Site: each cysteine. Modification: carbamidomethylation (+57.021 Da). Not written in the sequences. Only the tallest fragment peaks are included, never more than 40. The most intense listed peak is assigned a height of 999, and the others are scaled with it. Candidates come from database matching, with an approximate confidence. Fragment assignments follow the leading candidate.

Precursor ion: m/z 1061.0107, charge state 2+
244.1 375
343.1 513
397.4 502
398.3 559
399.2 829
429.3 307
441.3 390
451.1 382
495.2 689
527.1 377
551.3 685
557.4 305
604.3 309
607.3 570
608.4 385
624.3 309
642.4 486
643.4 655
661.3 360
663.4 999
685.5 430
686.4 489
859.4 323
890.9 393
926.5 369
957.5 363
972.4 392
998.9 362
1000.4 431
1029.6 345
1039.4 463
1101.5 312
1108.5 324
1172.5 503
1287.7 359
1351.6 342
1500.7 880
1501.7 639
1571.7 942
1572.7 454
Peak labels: y2 +PK 244.1, y8 972.4, y9 +E 1101.5, y10 +A 1172.5, y11 2+ +I 643.4, y14 +GGT 1500.7, y15 +A 1571.7, b4 451.1, y14 13C 1501.7, y15 13C 1572.7
Top hit: ASYEVAGGTIAETEFSYTPK [strong, 90%]
Elemental formula: C95H141N21O34
Theoretical neutral mass: 2119.9950 Da
Share of listed intensity explained: 29%
Backbone bonds with an ion: 8 of 19

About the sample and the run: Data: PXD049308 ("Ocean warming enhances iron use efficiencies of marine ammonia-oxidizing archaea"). The sample comes from Nitrosopumilus maritimus SCM1. Experimental condition: strain: SCM1; material: whole cells; medium: trace metal clean medium with 1 mM ammonia. Digested with trypsin. For these measurements the instrument was Orbitrap Fusion. The fragment scans are low resolution (about ±0.5 m/z).